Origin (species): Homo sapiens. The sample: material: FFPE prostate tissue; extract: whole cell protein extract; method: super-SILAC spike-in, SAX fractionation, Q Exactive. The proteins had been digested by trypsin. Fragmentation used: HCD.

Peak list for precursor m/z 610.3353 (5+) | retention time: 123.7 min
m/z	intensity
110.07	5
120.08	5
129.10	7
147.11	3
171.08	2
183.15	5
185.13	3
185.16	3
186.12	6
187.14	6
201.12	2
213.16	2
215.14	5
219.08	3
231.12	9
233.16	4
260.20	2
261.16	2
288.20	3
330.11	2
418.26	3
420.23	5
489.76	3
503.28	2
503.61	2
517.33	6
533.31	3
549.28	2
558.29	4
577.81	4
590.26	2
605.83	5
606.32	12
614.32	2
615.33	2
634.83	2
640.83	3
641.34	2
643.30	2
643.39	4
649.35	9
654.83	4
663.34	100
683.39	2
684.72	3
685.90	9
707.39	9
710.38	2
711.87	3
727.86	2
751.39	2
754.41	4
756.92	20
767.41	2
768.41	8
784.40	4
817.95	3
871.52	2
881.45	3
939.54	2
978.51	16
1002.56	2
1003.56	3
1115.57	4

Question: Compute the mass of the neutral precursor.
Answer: 3046.640 Da, from (m/z − 1.00728) × 5.

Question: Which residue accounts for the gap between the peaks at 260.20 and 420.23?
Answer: Subtraction gives 160.03, which matches the residue mass of cysteine (C) with carbamidomethylation (160.03).

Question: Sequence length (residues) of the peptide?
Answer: Residues: 26.

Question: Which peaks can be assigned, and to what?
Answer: 147.11 [y1 +K], 260.20 [y2 +L], 420.23 [y3 +C[Carbamidomethyl]], 533.31 [y4 +I], 767.41 [y6 +SF], 881.45 [y7 +N], 978.51 [y8 +P], 489.76 [y8++], 1115.57 [y9 +H], 558.29 [y9++], 707.39 [y12++ +LGK], 756.92 [y13++ +V], 643.30 [b5], 577.81 [b9++], 606.32 [b10++ +G], 663.34 [b11++ +N], 711.87 [b12++ +P], 768.41 [b13++ +I], 817.95 [b14++ +V], 129.10 [y1-H2O], 549.28 [y9-H2O++], 654.83 [b11-NH3++], 185.16 [internal IV-CO], 186.12 [internal GK], 213.16 [internal IV], 233.16 [internal FI-CO], 261.16 [internal FI], 110.07 [H immonium], 120.08 [F immonium]

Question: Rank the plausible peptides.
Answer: DRIEEIRLEGNPIVLGKHPNSFIC[Carbamidomethyl]LK (prob. 99%)

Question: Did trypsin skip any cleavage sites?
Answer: 3 missed: after R2, R7 and K17.

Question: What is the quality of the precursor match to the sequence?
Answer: The theoretical m/z is 610.3350, which gives an error of +0.5 ppm.

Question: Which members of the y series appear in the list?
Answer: y1, y2, y3, y4, y6, y7, y8, y9, y12 and y13.

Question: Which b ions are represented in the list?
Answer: b5, b9, b10, b11, b12, b13 and b14.